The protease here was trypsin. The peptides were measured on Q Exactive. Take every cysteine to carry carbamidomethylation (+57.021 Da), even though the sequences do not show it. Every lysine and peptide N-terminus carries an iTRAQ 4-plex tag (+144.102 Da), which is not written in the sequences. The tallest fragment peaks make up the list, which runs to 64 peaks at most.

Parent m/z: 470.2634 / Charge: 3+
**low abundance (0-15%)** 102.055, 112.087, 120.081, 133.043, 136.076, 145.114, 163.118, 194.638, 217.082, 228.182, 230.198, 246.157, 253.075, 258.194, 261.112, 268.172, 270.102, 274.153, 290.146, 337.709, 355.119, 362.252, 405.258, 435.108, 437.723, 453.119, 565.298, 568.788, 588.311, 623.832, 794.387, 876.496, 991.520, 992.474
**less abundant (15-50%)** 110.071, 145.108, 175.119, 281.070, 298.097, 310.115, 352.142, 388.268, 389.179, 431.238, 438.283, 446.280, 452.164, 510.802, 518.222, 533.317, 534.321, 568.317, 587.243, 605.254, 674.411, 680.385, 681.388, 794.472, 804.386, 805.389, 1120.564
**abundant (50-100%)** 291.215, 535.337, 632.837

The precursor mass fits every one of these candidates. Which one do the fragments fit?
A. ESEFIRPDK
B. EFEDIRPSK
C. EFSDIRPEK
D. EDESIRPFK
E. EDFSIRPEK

Answer: D
Ion matches (b and y): 3 for A, 3 for B, 3 for C, 12 for D and 5 for E.

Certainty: highly likely
Explained peaks:
ion	m/z
Imm-E	102.055
Imm-R-NH3	112.087
Imm-F	120.081
tag ion	145.108
a1	246.157
y3^2	268.172
b1	274.153
y1	291.215
y4-NH3^2	337.709
b2	389.179
b6^2	437.723
y2	438.283
y6^2	446.280
y7^2	510.802
b3	518.222
y3	535.337
y8^2	568.317
b4-H2O	587.243
b4	605.254
y4-NH3	674.411